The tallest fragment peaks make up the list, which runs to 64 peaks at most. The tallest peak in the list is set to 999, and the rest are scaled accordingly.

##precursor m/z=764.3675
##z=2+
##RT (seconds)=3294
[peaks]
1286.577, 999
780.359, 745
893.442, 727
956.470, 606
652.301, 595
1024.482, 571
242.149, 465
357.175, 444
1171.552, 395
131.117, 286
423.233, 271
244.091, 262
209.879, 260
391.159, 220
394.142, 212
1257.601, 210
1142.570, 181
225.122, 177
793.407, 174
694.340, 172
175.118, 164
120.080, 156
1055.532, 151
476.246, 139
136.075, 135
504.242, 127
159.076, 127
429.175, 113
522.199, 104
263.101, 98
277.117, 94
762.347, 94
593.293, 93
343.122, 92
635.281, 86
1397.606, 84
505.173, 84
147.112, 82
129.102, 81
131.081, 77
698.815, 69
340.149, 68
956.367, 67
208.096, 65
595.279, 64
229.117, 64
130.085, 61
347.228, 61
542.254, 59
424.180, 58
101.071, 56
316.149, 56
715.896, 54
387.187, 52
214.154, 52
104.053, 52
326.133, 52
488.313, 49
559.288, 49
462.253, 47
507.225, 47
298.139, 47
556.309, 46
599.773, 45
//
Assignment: IQDFMIQGGDFTR [secure, 99%]
Molecular formula: C67H102N18O21S | Theoretical neutral mass: 1526.7188 Da | Protein match: Peptidyl-prolyl cis-trans isomerase (LOC116286992, A0A6P8HAF1)
Explained peaks: 175.12 (y(1)+), 423.23 (y(3)+), 595.28 (y(5)+), 652.30 (y(6)+), 780.36 (y(7)+), 893.44 (y(8)+), 1024.48 (y(9)+), 1171.55 (y(10)+), 1286.58 (y(11)+), 242.15 (b(2)+), 357.18 (b(3)+), 504.24 (b(4)+), 635.28 (b(5)+), 762.35 (y(7)-H2O+), 1397.61 (y(12)-NH3+), 698.82 (y(12)-H2O++), 225.12 (b(2)-NH3+), 340.15 (b(3)-NH3+), 214.15 (a(2)+), 476.25 (a(4)+), 244.09 (int QD), 263.10 (int DF), 391.16 (int QDF), 394.14 (int DFM), 507.23 (int DFMI), 522.20 (int QDFM), 101.07 (immonium Q), 104.05 (immonium M), 120.08 (immonium F)

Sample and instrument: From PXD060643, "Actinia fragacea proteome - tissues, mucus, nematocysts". Taxonomy: Actinia fragacea. Sample details: extract: SDT buffer protein extract, trypsin digest. The protease used was trypsin. These spectra were measured on Q Exactive HF.